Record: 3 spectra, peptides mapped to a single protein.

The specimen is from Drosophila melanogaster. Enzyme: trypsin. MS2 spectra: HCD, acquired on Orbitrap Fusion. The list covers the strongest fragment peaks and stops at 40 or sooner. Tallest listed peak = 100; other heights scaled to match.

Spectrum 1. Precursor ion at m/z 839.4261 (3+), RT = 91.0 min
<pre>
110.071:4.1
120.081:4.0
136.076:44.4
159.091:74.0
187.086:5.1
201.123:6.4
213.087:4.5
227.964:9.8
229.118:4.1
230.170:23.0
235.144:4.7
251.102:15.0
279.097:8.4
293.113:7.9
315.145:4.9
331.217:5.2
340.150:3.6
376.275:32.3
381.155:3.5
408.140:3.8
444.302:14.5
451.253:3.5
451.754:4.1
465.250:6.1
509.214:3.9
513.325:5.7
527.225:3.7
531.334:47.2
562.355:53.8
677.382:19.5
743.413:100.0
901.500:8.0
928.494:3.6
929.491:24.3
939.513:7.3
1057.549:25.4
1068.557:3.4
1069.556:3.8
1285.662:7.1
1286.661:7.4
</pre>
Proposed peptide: [+229.1629]-TLSPDWQIDYEVYDWK[+229.1629]
Match confidence: 0.99
Assigned peaks:
imm(Y) 136.076
imm(W) 159.091
LS internal 201.123
PD internal 213.087
ID internal 229.118
whole tag 230.170
DY-CO internal 251.102
DY internal 279.097
YE internal 293.113
WQ internal 315.145
b1 331.217
y1 376.275
DYE internal 408.140
b2 444.302
b3-H2O 513.325
PDWQ internal 527.225
b3 531.334
y2 562.355
y3 677.382
b5 743.413
a6 901.500
b6 929.491
y5 939.513
b7 1057.549
y6 1068.557
y6 M+1 1069.556
b9 1285.662
b9 M+1 1286.661

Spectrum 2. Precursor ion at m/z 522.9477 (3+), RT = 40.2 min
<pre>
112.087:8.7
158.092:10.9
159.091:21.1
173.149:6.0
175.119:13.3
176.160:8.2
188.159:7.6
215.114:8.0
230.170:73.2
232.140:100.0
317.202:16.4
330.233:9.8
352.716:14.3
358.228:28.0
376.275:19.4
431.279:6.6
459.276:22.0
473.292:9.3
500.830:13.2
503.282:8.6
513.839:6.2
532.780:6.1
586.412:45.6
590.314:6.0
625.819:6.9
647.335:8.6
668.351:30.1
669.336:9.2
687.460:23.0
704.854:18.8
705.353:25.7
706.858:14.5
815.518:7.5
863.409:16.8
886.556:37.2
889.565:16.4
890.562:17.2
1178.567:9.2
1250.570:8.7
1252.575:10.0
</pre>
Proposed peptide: [+229.1629]-SWSGTDK[+229.1629]DGR
Match confidence: 0.99
Assigned peaks:
imm(R-NH3) 112.087
y1-NH3 158.092
imm(W) 159.091
y1 175.119
y2-NH3 215.114
whole tag 230.170
y2 232.140
b1 317.202
y4++ 352.716
b2 503.282
y8++ 532.780
b3 590.314
y9++ 625.819
b4 647.335
b8++ 668.351
b6 863.409

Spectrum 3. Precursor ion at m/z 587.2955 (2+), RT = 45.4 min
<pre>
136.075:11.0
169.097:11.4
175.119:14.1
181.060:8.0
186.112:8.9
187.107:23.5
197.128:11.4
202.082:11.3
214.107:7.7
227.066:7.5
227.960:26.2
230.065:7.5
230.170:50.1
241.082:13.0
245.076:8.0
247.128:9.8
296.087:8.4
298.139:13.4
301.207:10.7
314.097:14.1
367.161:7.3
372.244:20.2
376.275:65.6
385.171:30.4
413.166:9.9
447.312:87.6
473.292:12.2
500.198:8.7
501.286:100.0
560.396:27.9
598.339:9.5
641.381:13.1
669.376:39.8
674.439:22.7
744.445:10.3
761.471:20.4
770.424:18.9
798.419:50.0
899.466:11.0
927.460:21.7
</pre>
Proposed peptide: [+229.1629]-AAEPAEELD
Match confidence: 0.99
Assigned peaks:
whole tag 230.170
y2 247.128
AEP internal 298.139
b1 301.207
b2 372.244
a3 473.292
b3 501.286
b4 598.339
a5 641.381
b5 669.376
a6 770.424
b6 798.419
a7 899.466
b7 927.460

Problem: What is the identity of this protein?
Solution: Elongation factor 1-gamma (eEF1gamma, Q9NJH0).

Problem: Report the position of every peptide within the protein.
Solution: AAEPAEELD (252-260), TLSPDWQIDYEVYDWK (380-395), SWSGTDKDGR (413-422).

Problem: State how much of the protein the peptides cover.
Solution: A total of 35 of 431 residues (8%).